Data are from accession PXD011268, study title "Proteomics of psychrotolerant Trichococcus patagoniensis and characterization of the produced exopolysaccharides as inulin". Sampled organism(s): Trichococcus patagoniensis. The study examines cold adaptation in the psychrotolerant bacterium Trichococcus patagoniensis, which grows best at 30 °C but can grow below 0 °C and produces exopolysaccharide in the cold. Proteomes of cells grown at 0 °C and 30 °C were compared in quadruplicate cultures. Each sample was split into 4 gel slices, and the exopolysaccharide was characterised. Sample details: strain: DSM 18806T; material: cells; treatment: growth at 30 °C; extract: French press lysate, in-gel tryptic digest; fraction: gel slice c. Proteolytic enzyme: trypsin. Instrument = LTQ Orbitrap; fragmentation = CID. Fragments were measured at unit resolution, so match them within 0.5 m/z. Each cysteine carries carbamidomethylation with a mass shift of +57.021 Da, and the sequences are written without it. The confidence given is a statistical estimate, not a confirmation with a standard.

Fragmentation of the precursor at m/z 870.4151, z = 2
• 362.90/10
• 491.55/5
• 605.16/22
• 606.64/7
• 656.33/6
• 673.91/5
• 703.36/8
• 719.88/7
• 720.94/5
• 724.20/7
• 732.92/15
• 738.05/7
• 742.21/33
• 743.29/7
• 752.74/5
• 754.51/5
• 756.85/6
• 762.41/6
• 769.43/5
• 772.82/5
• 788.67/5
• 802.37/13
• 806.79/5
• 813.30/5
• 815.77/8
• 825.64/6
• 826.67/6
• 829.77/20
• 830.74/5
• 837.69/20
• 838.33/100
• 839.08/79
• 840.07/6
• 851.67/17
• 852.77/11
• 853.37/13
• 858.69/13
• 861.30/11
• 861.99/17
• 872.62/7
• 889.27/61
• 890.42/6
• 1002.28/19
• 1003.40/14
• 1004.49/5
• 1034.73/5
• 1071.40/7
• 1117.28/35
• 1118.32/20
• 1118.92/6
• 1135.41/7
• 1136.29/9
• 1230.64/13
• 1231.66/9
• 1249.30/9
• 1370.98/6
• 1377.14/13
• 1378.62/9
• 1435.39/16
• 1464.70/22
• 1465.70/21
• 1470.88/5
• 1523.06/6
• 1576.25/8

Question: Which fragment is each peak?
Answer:
b3 362.90
y5 or b5-H2O 605.16
y6-H2O 724.20
y12 2+ 732.92
b6 738.05
y6 742.21
y6 13C 743.29
p-H2O 2+ 861.30
y7 889.27
y7 13C 890.42
y8 1002.28
y8 13C 1003.40
y9 1117.28
b9 1135.41
y10 1230.64
y10 13C 1231.66
b10 1249.30
b11 1435.39
y12 1464.70
y12 13C 1465.70

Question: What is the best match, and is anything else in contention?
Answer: M(+15.99)QSFLDIFHNWSAK (very high, 99%)

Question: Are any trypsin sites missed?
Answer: No missed sites.